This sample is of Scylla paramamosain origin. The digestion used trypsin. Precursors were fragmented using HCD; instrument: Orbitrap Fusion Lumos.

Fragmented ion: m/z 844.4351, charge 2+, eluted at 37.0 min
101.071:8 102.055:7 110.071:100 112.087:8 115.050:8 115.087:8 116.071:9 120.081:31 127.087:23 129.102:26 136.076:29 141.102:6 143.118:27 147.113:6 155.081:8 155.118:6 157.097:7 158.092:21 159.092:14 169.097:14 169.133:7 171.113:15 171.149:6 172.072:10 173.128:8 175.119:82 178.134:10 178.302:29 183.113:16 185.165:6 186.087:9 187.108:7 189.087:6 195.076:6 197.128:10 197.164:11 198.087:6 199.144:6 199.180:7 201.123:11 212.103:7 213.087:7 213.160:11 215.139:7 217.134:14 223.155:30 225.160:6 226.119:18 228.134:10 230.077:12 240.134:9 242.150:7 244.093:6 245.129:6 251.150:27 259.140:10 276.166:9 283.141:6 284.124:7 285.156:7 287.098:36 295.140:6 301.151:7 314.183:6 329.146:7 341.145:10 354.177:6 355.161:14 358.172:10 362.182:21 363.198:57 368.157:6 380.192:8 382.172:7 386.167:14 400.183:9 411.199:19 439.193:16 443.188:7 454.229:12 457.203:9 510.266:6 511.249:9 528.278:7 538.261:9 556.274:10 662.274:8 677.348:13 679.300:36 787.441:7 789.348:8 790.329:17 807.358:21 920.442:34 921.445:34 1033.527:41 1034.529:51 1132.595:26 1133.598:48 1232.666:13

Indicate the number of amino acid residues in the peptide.
Its length is 18 residues.

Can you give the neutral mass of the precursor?
Using (m/z − 1.00728) × 2, the mass is 1686.856 Da.

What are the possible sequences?
GLGGGDVVLLQGGSDSTR (98%)

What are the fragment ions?
  175.12 y1 +R
  276.17 y2 +T
  363.20 y3 +S
  679.30 y7
  807.36 y8 +Q
  920.44 y9 +L
  1033.53 y10 +L
  1132.60 y11 +V
  171.11 b2 +GL
  228.13 b3 +G
  285.16 b4 +G
  457.20 b6 +GD
  556.27 b7 +V
  158.09 y1-17
  259.14 y2-17
  662.27 y7-17
  789.35 y8-18
  790.33 y8-17
  439.19 b6-18
  538.26 b7-18
  143.12 a2
  528.28 a7
  172.07 internal GGG
  230.08 internal GGD
  287.10 internal GGGD
  329.15 internal GGDV
  101.07 immonium Q
  112.09 immonium R-17
  921.45 y9 13C
  1034.53 y10 13C

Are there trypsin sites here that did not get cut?
No site was missed.

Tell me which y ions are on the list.
y1, y2, y3, y7, y8, y9, y10 and y11.